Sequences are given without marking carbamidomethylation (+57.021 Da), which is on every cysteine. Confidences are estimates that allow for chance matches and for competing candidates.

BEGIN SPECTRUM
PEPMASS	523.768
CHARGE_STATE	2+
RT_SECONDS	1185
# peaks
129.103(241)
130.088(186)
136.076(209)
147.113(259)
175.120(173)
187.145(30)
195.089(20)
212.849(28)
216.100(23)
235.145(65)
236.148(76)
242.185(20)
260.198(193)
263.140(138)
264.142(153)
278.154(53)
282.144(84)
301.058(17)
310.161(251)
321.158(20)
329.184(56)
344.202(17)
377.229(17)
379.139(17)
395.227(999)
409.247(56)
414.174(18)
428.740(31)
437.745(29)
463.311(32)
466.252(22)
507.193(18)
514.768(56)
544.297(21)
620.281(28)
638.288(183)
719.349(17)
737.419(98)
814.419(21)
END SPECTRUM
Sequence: DGHSQLVYK
How sure: secure
Modifications: none
Molecular formula: C46H71N13O15
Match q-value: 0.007
Order not shown by the fragments: S4-L6, V7-Y8
Peaks accounted for: 129.10 -> y1-H2O, 130.09 -> y1-NH3, 136.08 -> Imm-Y, 147.11 -> y1, 329.18 -> internal SQL, 379.14 -> b4-H2O, 409.25 -> y3, 428.74 -> y7-H2O++, 437.75 -> y7++, 466.25 -> y8++, 507.19 -> b5-H2O, 514.77 -> prec-H2O++, 620.28 -> b6-H2O, 638.29 -> b6, 719.35 -> b7-H2O, 737.42 -> y6

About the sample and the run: In terms of species, the sample is from Brucella abortus. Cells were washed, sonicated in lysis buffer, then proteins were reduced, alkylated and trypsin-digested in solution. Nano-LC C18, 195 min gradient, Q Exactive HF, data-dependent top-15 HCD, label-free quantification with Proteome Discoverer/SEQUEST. Conditions of this sample: strain: 104-M; material: cells. enzyme=trypsin.